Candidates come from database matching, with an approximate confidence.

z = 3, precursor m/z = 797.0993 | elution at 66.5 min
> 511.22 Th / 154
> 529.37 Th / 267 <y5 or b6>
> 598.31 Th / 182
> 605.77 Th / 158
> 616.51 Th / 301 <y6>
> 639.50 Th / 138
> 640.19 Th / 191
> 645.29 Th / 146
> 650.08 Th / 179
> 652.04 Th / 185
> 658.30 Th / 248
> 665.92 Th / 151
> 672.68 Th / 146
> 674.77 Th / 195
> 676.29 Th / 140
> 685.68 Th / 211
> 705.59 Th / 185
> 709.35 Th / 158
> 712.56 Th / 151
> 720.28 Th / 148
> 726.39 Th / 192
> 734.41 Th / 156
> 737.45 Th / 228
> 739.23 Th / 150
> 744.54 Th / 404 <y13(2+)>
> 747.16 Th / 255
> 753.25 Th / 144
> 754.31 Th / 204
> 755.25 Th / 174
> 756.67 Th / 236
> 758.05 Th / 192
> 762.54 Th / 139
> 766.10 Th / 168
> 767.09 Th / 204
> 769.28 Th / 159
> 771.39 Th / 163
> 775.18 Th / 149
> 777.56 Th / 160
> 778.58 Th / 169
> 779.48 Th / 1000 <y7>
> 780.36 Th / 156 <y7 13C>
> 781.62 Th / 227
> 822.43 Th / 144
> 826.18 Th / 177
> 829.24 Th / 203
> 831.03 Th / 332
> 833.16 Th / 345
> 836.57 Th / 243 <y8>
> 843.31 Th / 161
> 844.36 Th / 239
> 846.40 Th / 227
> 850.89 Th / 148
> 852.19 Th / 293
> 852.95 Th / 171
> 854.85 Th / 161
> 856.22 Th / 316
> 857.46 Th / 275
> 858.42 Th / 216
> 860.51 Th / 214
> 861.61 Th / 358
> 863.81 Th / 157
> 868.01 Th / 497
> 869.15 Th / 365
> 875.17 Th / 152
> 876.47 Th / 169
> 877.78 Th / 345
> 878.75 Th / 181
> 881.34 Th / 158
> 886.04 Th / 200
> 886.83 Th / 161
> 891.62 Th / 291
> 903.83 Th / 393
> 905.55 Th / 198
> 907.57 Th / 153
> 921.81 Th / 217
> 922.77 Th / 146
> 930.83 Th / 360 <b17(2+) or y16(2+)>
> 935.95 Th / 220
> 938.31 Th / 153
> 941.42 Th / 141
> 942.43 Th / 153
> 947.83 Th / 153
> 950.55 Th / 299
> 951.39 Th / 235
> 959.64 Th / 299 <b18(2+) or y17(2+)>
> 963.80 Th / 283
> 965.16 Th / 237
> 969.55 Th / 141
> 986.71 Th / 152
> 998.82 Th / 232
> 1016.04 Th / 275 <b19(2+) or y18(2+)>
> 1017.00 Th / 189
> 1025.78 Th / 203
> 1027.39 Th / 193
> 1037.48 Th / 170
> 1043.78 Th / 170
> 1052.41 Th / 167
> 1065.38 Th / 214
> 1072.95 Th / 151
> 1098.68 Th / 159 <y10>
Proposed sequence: SALSLGFEPYLIFDGYSGIIAR
Posterior probability: 90%
PTMs: none
Chemical formula: C113H169N25O32
Calculated mass: 2388.2365 Da
Matched intensity: 16%
Bonds covered: 5 of 21
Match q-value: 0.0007
Precursor neutral mass: 2388.276 Da
Residues whose order the peaks leave open: S1-P9, Y10-I12, F13-D14, S17-R22

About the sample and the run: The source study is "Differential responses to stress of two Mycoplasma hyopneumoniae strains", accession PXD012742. Species listed for the study: Mesomycoplasma hyopneumoniae J and Mesomycoplasma hyopneumoniae 7448. Recorded for this sample: strain: 7448; treatment: control (no stress). The proteins underwent trypsin digestion. MS instrument: LTQ Orbitrap Elite | fragmentation: CID. Fragment tolerance: 0.5 m/z.